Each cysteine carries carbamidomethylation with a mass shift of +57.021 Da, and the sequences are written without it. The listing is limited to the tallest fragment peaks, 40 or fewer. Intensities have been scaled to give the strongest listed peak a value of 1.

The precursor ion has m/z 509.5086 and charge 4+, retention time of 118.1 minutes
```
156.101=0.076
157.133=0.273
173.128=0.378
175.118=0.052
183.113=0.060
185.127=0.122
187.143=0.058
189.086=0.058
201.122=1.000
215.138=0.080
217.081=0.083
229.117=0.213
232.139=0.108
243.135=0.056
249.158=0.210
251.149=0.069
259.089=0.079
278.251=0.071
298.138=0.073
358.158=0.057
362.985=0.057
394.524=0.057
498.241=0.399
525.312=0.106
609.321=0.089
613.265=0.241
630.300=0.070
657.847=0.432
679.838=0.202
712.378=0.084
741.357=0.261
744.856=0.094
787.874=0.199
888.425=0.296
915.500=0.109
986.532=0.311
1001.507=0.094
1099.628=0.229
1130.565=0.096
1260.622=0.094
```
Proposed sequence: ALLYSEVEELFKDHEGR
Est. probability: 0.99
PTMs: none | Molecular formula: C91H139N23O30 | Theoretical neutral mass: 2034.0058 Da | Bond coverage: 12 of 16 | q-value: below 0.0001 | Measured neutral mass: 2034.005 Da
Ion assignments:
m/z 157.133: a2
m/z 175.118: y1
m/z 185.127: b2
m/z 232.139: y2
m/z 358.158: internal-EVE
m/z 498.241: y4
m/z 613.265: y5
m/z 630.300: y10++
m/z 679.838: y11++
m/z 741.357: y6
m/z 787.874: y13++
m/z 888.425: y7
m/z 1001.507: y8
m/z 1130.565: y9

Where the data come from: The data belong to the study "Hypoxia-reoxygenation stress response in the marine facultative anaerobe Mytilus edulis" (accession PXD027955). Organism of origin: Mytilus edulis. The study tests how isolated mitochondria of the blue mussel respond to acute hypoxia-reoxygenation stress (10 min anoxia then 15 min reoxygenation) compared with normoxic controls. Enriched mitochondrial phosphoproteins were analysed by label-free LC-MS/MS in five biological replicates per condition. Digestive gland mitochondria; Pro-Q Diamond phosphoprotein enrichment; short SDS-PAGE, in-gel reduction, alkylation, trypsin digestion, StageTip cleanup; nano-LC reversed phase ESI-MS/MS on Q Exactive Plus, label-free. Experimental condition: material: digestive gland mitochondria; extract: phosphoprotein enrichment; treatment: normoxic control. Peptides were generated by digestion with trypsin.